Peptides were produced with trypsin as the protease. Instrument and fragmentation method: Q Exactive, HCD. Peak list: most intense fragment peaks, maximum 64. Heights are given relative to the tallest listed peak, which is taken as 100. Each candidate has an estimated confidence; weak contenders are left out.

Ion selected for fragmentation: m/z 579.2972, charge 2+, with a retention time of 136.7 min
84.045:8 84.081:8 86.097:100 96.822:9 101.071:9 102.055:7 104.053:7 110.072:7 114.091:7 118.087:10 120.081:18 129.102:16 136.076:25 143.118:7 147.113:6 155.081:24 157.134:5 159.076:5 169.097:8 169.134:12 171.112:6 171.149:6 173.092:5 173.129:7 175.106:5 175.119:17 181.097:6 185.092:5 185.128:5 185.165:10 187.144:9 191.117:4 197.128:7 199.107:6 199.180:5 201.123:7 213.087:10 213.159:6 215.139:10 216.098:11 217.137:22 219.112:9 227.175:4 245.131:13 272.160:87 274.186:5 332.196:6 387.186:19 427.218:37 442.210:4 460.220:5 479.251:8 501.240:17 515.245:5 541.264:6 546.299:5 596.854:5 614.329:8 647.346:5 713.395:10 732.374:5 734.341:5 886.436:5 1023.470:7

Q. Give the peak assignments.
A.
mz,ion
118.087,y1
175.106,y2
272.160,y3
387.186,y4
245.131,b2
460.220,b4
886.436,b8
442.210,b4-18
1023.470,b10-17
217.137,a2
427.218,int PTLD
86.097,L/I immonium
104.053,M immonium

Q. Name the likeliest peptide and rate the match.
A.
- MITNPTLDPGV: high

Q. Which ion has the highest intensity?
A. m/z 86.097, ion L/I immonium, the immonium ion of leucine or isoleucine.

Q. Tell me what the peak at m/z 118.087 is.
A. At m/z 118.087: y1, corresponding to the last residue (V), charge 1+.

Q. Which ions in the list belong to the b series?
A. b2, b4 and b8.

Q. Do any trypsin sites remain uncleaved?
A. Missed cleavages: none.